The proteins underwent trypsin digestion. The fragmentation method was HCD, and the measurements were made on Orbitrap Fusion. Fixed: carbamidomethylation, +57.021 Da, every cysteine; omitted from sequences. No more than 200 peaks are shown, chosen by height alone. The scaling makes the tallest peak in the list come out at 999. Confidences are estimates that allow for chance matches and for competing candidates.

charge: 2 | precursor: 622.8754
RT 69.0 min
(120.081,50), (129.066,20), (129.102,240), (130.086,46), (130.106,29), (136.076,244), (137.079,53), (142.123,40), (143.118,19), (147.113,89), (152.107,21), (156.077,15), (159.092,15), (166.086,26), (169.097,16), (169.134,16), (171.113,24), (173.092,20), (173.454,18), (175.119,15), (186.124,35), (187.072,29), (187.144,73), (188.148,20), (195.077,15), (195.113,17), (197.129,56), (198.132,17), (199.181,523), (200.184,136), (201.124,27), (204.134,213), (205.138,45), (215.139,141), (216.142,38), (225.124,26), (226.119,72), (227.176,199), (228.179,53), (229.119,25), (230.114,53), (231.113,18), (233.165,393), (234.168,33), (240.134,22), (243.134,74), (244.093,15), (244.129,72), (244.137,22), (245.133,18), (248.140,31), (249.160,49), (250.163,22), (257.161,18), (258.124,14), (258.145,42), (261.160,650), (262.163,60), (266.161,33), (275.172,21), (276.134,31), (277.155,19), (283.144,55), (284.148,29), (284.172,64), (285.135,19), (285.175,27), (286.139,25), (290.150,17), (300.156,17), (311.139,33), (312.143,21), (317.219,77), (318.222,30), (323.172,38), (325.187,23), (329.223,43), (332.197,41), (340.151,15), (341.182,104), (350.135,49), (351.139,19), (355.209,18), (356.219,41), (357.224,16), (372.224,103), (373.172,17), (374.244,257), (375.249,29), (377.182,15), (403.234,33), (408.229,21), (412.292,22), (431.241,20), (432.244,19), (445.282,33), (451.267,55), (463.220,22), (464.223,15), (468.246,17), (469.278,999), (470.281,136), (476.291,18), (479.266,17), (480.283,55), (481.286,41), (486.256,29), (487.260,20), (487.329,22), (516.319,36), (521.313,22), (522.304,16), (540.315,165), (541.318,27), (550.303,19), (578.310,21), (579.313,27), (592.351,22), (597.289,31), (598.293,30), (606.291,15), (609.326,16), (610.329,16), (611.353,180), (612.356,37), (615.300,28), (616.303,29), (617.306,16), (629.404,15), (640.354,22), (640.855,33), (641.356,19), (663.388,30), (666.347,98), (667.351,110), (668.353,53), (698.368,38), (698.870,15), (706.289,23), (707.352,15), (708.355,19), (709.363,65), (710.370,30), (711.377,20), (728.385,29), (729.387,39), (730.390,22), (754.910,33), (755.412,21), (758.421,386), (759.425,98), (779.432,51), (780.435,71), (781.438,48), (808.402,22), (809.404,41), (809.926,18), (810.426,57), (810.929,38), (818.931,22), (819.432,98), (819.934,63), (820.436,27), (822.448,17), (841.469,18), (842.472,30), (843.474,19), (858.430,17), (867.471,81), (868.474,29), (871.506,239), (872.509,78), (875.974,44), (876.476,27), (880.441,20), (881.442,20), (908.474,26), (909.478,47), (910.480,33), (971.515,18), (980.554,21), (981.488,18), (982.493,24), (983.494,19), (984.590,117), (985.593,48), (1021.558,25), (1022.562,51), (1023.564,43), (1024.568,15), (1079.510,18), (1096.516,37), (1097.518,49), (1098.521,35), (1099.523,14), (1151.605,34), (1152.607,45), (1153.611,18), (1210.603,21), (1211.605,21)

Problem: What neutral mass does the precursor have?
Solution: 1243.736 Da = 2 × (m/z − 1.00728).

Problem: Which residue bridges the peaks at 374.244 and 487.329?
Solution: Observed difference: 113.085. Matching residue: leucine or isoleucine (L/I). Residue mass: 113.084.

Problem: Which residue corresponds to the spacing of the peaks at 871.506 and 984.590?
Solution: Spacing 113.084 -> leucine or isoleucine (L/I), residue mass 113.084.

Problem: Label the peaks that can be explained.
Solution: y1 147.113, y2 275.172, y3 372.224, y4 469.278, y5 540.315, y6 611.353, y7 758.421, y8 871.506, y9 984.590, b2 261.160, b3 374.244, b4 487.329, y1-H2O 129.102, y1-NH3 130.086, y2-H2O 257.161, y2-NH3 258.145, y4-H2O 451.267, a2 233.165, int(AP) 169.097, int(PP) 195.113, int(PQ) 226.119, int(AAP) 240.134, int(FAA) 290.150, int(PPQ) 323.172, int(LFA) 332.197, int(LFAA) 403.234, int(ILFA) 445.282, int(FILF) 521.313, Imm-F 120.081, y1-H2O M+1 130.106, a2 M+1 234.168, b2 M+1 262.163, b3 M+1 375.249, y4 M+1 470.281, y5 M+1 541.318, y6 M+1 612.356, y7 M+1 759.425, y8 M+1 872.509, y9 M+1 985.593

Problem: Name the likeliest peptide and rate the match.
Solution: LFILFAAPPQK [firm, 99%]
Probably mixed in: LLEIDKELELGEYIGK [z=3] - y2 204.134, b2 227.176, y3 317.219, b3 356.219, y4 480.283, y5 609.326, y6 666.347, y7 779.432, b7 841.469, y8 908.474, y9 1021.558